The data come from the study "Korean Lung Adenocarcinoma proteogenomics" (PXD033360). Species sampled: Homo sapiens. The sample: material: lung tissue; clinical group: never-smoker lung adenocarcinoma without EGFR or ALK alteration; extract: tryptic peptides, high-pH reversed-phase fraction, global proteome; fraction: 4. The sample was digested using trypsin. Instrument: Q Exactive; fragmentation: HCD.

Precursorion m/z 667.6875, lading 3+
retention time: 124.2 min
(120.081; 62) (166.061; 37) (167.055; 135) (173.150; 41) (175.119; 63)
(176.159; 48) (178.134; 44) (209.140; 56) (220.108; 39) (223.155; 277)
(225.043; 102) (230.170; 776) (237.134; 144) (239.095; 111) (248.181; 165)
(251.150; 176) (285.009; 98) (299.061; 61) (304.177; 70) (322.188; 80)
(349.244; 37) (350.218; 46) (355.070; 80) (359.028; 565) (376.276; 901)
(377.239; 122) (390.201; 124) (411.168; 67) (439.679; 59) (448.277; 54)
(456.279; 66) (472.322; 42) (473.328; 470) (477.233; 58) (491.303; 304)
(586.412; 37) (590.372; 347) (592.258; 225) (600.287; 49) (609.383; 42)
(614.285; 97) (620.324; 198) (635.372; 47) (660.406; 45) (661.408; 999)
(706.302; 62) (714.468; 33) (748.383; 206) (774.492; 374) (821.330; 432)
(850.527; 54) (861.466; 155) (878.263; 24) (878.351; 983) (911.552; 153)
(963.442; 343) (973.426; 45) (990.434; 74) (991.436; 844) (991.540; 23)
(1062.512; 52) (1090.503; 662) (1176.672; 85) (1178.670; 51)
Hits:
  (tmt)-C(cam)SDNDGIVHIAVDK(tmt) [very high, 99%]
PTMs: a TMT 6/10/11-plex tag on the N-terminus, carbamidomethylation on C1 and a TMT 6/10/11-plex tag on K14
Mass error: +0.2 ppm
Matched intensity: 70%
Backbone bonds with an ion: 13 of 13
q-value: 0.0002
Neutral mass: 2000.041 Da
Ion assignments: {"376.276": "y1", "491.303": "y2", "590.372": "y3", "661.408": "y4", "774.492": "y5", "911.552": "y6", "456.279": "y6^2", "390.201": "b1", "477.233": "b2", "592.258": "b3", "706.302": "b4", "821.330": "b5", "878.351": "b6", "991.436": "b7", "1090.503": "b8", "614.285": "b9^2", "973.426": "b7-18", "963.442": "a7", "1062.512": "a8", "209.140": "internal VH-28", "223.155": "internal HI-28", "237.134": "internal VH", "251.150": "internal HI", "322.188": "internal HIA", "350.218": "internal IVH", "230.170": "cleaved tag"}